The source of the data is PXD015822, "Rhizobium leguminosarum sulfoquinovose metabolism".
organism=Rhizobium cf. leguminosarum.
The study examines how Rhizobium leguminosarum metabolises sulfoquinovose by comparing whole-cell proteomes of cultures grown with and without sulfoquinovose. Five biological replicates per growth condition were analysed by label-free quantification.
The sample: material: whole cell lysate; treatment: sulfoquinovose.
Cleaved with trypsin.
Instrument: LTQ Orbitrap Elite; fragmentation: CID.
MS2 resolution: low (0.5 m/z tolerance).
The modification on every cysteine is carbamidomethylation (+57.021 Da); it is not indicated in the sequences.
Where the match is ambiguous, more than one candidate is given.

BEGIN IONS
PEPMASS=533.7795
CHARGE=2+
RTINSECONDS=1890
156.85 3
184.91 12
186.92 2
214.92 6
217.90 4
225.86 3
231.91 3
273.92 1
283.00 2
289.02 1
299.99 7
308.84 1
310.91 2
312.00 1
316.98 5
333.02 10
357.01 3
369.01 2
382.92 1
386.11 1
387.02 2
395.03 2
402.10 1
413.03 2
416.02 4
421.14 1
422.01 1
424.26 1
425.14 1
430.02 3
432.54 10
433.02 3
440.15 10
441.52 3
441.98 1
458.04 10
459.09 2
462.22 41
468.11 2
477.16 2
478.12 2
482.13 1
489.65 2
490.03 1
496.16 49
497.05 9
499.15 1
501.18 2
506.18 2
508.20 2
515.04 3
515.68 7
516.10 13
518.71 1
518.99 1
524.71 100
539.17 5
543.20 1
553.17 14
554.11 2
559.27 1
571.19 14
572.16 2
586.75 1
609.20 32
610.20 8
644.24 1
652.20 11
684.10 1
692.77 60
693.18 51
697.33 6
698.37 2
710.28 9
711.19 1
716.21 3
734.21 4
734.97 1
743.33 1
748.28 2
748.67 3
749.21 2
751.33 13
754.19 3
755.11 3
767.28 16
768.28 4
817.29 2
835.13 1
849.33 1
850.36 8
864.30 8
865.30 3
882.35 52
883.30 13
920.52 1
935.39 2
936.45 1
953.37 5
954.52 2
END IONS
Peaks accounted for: b2 = 184.91 | y2-NH3 = 214.92 | y2 = 231.91 | b3 = 299.99 | y3 = 333.02 | b4 = 357.01 | b5-H2O = 440.15 | b5 = 458.04 | b5 13C = 459.09 | y9++ = 477.16 | y4 = 496.16 | y4 13C = 497.05 | precursor-H2O++ = 524.71 | b6-H2O = 553.17 | b6-H2O 13C = 554.11 | b6 = 571.19 | b6 13C = 572.16 | y5 = 609.20 | y5 13C = 610.20 | y6 = 710.28 | y6 13C = 711.19 | b7-H2O = 716.21 | b7 = 734.21 | y7 = 767.28 | y7 13C = 768.28 | y8-H2O or a9 = 864.30 | y8 = 882.35 | y8 13C = 883.30 | y9 = 953.37 | y9 13C = 954.52
Sequence: LADGTIYTGR
Probability: 0.99
Lower-ranked matches: none
Modifications: none; Share of listed intensity explained: 55%; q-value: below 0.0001; Neutral mass: 1065.544 Da